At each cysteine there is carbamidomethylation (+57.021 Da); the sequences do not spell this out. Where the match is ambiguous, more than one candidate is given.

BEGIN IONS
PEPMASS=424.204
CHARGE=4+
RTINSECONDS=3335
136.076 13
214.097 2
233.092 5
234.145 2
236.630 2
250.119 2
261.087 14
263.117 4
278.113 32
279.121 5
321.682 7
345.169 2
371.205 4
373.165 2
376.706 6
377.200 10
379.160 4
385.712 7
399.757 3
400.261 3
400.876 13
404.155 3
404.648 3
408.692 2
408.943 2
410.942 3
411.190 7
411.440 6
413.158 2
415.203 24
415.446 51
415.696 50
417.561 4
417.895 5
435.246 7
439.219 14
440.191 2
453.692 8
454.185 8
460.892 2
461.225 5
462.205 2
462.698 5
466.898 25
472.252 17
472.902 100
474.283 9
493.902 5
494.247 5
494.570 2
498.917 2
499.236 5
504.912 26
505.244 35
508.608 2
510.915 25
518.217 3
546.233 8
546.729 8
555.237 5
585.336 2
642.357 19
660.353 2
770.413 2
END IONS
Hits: {"(+43.01)-KYNTDCVQGLTHSK": 0.50, "K(+43.01)YNTDCVQGLTHSK": 0.35}
From protein: Sodium/potassium-transporting ATPase subunit alpha-3 (Atp1a3, Q6PIC6) | Location: 44-57 | Species: Mus musculus | Observed mass: 1692.787 Da
What each peak is (first sequence): 642.357 -> y6, 472.252 -> y4, 136.076 -> imm Y, 377.200 -> y7-NH3++, 546.729 -> b9-NH3++, 453.692 -> b7-H2O++, 546.233 -> b9-H2O++, 454.185 -> b7-NH3++, 435.246 -> y8++, 321.682 -> y6++, 385.712 -> y7++, 376.706 -> y7-H2O++, 555.237 -> b9++, 462.698 -> b7++, 379.160 -> int. YNT, 371.205 -> y3, 404.155 -> b6-H2O++, 404.648 -> b6-NH3++, 518.217 -> b8-NH3++, 585.336 -> y5, 234.145 -> y2, 770.413 -> y7, 236.630 -> y4++

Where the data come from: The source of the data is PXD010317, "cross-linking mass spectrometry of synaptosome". The biological source of the sample is Mus musculus. Sample details: run type: fraction series; strain: C57BL/6; material: hippocampus; extract: synaptosome fraction; treatment: DSSO cross-linking; fraction: SCX fraction 18. The proteins had been digested by trypsin. Instrument: LTQ Orbitrap Elite; fragmentation: CID.